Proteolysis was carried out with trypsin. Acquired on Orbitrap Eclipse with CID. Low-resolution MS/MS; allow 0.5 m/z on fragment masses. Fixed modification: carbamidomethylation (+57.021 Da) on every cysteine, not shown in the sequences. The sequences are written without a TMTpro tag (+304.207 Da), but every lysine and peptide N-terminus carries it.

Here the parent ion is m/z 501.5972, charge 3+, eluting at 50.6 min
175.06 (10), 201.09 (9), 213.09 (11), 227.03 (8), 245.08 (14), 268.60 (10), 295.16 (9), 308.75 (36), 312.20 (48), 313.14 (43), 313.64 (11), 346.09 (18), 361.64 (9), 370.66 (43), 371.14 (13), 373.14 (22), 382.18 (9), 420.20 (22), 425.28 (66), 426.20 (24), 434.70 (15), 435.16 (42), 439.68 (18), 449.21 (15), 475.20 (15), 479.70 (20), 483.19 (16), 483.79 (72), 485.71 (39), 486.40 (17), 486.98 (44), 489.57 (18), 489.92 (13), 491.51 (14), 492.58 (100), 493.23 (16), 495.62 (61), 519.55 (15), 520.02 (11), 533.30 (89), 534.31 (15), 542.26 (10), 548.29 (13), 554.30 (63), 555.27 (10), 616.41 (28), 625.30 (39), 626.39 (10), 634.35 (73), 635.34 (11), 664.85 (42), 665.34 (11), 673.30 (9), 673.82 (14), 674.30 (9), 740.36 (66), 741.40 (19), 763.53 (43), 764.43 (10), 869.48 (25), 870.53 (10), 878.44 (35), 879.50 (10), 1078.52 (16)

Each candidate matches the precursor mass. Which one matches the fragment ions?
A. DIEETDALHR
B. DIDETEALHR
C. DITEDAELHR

Option C, DITEDAELHR. A count of matched b and y ions gives 10 for A, 13 for B and 20 for C.

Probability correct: 99%
Fragment assignments: {"175.06": "y1", "312.20": "y2", "425.28": "y3", "213.09": "y3^2+", "554.30": "y4", "625.30": "y5", "313.64": "y5^2+", "740.36": "y6", "370.66": "y6^2+", "869.48": "y7", "435.16": "y7^2+", "485.71": "y8^2+", "542.26": "y9^2+", "420.20": "b1", "533.30": "b2", "634.35": "b3", "763.53": "b4", "878.44": "b5", "439.68": "b5^2+", "475.20": "b6^2+", "1078.52": "b7", "664.85": "b9^2+", "295.16": "y2-NH3", "616.41": "b3-H2O", "495.62": "prec-H2O^3+", "426.20": "y3 iso1", "534.31": "b2 iso1", "555.27": "y4 iso1", "626.39": "y5 iso1", "635.34": "b3 iso1", "741.40": "y6 iso1", "764.43": "b4 iso1", "870.53": "y7 iso1", "879.50": "b5 iso1"}